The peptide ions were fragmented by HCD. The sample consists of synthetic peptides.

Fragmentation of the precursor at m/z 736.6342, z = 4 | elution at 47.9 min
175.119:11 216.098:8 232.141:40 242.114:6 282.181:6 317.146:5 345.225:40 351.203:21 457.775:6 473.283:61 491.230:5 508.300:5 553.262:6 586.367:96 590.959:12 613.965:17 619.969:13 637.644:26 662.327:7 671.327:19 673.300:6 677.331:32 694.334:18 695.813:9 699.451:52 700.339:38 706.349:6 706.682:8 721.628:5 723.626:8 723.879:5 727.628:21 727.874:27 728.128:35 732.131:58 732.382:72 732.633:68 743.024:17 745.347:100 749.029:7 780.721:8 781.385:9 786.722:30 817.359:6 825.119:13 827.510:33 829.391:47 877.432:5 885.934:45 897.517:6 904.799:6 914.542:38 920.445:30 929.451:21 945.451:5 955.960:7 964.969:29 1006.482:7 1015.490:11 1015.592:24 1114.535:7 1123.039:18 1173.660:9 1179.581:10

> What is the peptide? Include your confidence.
DGRGTWGSKPSC[Carbamidomethyl]TVPALSATSQLLQLGR
Confidence: firm

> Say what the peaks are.
y1 at 175.119, int SQ at 216.098, y2 at 232.141, int PAL at 282.181, int TSQ at 317.146, y3 at 345.225, y8^2 at 457.775, y4 at 473.283, y9^2 at 508.300, b16^3 at 553.262, y5 at 586.367, b17^3 at 590.959, b18^3 at 619.969, b6 at 673.300, b20^3 at 677.331, b13^2 at 695.813, y6 at 699.451, b21^3 at 706.349, b21^3 M+1 at 706.682, p-H2O^4 at 732.131, p-NH3^4 at 732.382, p-NH3^4 M+1 at 732.633, b14^2 at 745.347, b22^3 at 749.029, b23^3 at 786.722, b8 at 817.359, y7 at 827.510, b16^2 at 829.391, b17^2 at 885.934, y8-NH3 at 897.517, b26^3 at 904.799, y8 at 914.542, b18-H2O^2 at 920.445, b18^2 at 929.451, b9 at 945.451, b19-H2O^2 at 955.960, b19^2 at 964.969, b20-H2O^2 at 1006.482, b20^2 at 1015.490, y9 at 1015.592, b22-NH3^2 at 1114.535, b22^2 at 1123.039, y11 at 1173.660, b23^2 at 1179.581

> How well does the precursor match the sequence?
Calc. m/z 736.6331, error +1.5 ppm.

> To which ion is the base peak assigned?
m/z 745.347 is assigned as b14^2, that is, the first 14 residues (DGRGTWGSKPSCTV), charge 2+.

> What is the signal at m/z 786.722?
The ion b23^3 accounts for m/z 786.722: the first 23 residues (DGRGTWGSKPSCTVPALSATSQL), charge 3+.